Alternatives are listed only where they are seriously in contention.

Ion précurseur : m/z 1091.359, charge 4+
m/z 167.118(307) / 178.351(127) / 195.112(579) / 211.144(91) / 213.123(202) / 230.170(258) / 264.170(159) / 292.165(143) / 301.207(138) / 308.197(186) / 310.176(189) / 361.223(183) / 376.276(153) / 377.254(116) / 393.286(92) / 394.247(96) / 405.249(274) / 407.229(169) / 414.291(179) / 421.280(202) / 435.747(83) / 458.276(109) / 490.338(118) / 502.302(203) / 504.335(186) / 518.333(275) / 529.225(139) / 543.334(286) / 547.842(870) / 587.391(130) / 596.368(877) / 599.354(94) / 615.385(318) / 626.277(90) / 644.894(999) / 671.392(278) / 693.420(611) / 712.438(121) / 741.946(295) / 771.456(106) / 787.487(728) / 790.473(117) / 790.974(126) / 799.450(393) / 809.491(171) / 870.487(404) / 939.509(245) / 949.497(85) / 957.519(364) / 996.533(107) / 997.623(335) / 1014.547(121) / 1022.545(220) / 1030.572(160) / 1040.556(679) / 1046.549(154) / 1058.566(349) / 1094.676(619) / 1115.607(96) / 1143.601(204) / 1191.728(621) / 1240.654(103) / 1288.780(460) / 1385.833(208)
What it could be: {"[+229.1629]-ALEQQASTPPPPPPPPLLPGSSAEPPPPPPPPPLPSVGAK[+229.1629]": "probable"}
Modified residues: a TMT 6/10/11-plex tag on the N-terminus and a TMT 6/10/11-plex tag on K40; Calculated mass: 4361.4081 Da; Explained intensity: 82%; Backbone bonds with an ion: 18 of 39; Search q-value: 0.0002; Protein match: Inverted formin-2 (INF2, Q27J81); Protein positions: 413-452; Organism: Homo sapiens; Neutral mass: 4361.407 Da; Residues whose order the peaks leave open: P9-P26, P33-L34, P35-V37, G38-A39
Identified fragments:
167.118  internal-PP-CO
195.112  internal-PP
211.144  internal-PL
230.170  intact tag
292.165  internal-PPP
301.207  b1
308.197  internal-PPL
376.276  y1
394.247  y6^2
405.249  internal-PPPL
414.291  b2
421.280  internal-PPLL
502.302  internal-PPPPL
504.335  y3
518.333  internal-PPPLL
529.225  internal-PGSSAE
543.334  b3
547.842  y9^2
596.368  y10^2
599.354  internal-PPPPPL
615.385  internal-PPPPLL
644.894  y11^2
671.392  b4
693.420  y12^2
741.946  y13^2
771.456  a5
787.487  y6
790.473  y14^2
790.974  y14^2 M+1
799.450  b5
870.487  b6
939.509  b7-H2O
957.519  b7
997.623  y8
1030.572  a8
1040.556  b8-H2O
1058.566  b8
1094.676  y9
1191.728  y10
1288.780  y11
1385.833  y12

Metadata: Organisms in this study: Homo sapiens and Mus musculus. The proteins had been digested by trypsin. Spectra were acquired by HCD fragmentation; the instrument was LTQ Orbitrap.